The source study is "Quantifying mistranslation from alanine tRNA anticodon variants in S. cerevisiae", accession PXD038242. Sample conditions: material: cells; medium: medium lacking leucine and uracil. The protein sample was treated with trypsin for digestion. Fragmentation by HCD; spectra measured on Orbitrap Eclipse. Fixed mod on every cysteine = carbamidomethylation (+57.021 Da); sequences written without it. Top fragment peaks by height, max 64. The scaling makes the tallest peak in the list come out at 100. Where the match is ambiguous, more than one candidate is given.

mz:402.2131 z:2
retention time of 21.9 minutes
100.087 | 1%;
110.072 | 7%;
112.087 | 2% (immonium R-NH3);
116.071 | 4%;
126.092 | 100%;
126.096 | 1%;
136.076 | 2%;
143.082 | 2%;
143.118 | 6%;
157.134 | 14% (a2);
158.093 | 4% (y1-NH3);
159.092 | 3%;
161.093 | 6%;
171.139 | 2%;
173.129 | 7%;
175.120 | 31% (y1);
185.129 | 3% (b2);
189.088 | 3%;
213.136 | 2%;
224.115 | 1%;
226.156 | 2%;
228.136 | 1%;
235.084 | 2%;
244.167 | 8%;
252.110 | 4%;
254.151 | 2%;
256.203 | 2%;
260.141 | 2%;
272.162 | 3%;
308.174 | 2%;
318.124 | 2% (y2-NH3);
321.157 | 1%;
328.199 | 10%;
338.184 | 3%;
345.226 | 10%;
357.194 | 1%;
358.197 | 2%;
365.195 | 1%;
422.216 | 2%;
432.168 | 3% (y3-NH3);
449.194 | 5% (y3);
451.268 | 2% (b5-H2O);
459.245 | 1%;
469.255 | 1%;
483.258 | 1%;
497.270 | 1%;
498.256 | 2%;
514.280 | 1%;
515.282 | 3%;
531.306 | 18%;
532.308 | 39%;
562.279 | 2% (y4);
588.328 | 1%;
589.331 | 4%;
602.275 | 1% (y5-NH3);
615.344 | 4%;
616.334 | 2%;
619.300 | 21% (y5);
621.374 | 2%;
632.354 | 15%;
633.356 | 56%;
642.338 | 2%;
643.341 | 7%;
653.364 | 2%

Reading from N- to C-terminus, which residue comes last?
The residue is arginine (R).

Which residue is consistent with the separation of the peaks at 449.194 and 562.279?
A difference of 113.085 is observed; it matches leucine or isoleucine (L/I), residue mass 113.084.

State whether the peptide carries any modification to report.
Modifications to report: none.

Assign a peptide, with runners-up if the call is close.
ALGINCR - 0.95

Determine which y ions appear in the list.
y1, y3, y4 and y5.

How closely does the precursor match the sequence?
The error is -0.4 ppm relative to the theoretical m/z of 402.2133.

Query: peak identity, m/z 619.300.
m/z 619.300 = y5; the last 5 residues (GINCR), charge 1+.

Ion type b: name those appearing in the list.
b2.